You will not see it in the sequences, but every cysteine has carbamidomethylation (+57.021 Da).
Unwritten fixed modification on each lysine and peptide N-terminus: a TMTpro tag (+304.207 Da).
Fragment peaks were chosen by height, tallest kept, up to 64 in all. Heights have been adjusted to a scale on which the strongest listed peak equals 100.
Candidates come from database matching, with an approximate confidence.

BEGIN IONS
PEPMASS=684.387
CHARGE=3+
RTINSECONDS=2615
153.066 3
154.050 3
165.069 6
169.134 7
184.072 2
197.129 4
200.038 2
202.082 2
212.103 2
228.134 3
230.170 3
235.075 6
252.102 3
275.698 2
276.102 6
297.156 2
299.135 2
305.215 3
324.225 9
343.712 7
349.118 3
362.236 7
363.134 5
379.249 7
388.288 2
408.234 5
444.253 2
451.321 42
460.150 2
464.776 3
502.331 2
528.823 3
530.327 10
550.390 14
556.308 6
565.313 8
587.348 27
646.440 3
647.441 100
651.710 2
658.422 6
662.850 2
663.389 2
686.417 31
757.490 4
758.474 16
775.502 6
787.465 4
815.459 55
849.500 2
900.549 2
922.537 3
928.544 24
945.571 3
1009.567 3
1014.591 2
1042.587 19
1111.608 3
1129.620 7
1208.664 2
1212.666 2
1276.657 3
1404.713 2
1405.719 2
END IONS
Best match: GPAGVELNSM[Oxidation]QPVK (confidence 99%)
Modified residues: oxidation on M10
Elemental formula: C77[13C]14H153N19[15N]4O27S
Theoretical neutral mass: 2050.1378 Da
Share of listed intensity explained: 84%
Cleavages seen: 12 of 13
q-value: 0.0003
From protein: Solute carrier family 2, facilitated glucose transporter member 3 (Slc2a3, P32037)
Location: 474-487
Taxon: Mus musculus
Measured neutral mass: 2050.139 Da
Explained peaks:
ion	m/z
y(1)+	451.321
y(2)+	550.390
y(2)++	275.698
y(3)+	647.441
y(3)++	324.225
y(4)+	775.502
y(5)+	922.537
y(6)+	1009.567
b(1)+	362.236
b(3)+	530.327
b(4)+	587.348
b(5)+	686.417
b(6)+	815.459
b(7)+	928.544
b(8)+	1042.587
b(9)+	1129.620
b(10)+	1276.657
b(11)+	1404.713
y(4)-H2O+	757.490
y(4)-NH3+	758.474
y(6)-CH4SO+	945.571
b(9)-H2O+	1111.608
a(3)+	502.331
a(5)+	658.422
a(6)+	787.465
a(7)+	900.549
a(8)+	1014.591
int PV-CO	169.134
int NS-H2O	184.072
int PV	197.129
int NS	202.082
int LN	228.134
int SM[Oxidation]	235.075
int M[Oxidation]Q	276.102
int NSM[Oxidation]	349.118
int SM[Oxidation]Q	363.134
whole tag	305.215
b(11)+ isotope	1405.719

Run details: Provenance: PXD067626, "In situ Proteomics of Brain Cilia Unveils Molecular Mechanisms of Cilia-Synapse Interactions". Biological source: Mus musculus. The sample: extract: streptavidin-enriched biotinylated proteins; fraction: fraction 7. The peptides come from proteins digested with trypsin. Fragmentation used: HCD.